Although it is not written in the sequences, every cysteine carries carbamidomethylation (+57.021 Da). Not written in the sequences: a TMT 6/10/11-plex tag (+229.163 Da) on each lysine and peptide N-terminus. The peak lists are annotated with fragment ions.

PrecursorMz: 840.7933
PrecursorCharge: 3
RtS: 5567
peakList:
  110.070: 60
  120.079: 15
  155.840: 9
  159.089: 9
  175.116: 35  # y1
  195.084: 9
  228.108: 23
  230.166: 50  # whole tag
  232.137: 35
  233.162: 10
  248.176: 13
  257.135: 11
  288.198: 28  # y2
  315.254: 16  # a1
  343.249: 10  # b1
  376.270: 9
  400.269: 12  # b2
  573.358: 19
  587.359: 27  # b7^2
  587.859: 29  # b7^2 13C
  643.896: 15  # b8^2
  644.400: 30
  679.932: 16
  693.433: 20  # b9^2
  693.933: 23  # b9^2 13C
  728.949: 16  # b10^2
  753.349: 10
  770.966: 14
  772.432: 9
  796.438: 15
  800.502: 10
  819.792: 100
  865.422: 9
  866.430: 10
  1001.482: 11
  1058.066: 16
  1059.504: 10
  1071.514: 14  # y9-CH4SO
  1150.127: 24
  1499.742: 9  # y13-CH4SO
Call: IGISKSELVAM[+15.9949]LEEEELR (very likely)
Calculated mass: 2519.3922 Da
Mass error: -13.5 ppm
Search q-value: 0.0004
Protein: ADP-ribosylation factor-like protein 1 (Arl1, P61211)
Observed mass: 2519.358 Da

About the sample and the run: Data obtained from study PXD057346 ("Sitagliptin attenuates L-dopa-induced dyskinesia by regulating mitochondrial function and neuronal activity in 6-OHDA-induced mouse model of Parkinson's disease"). The sample was taken from Mus musculus. The sample: run type: fraction series; material: striatum; mixed conditions: vehicle + L-dopa and sitagliptin + L-dopa; fraction: fraction 07. Cleavage enzyme: trypsin. Instrument: Orbitrap Exploris 240, HCD.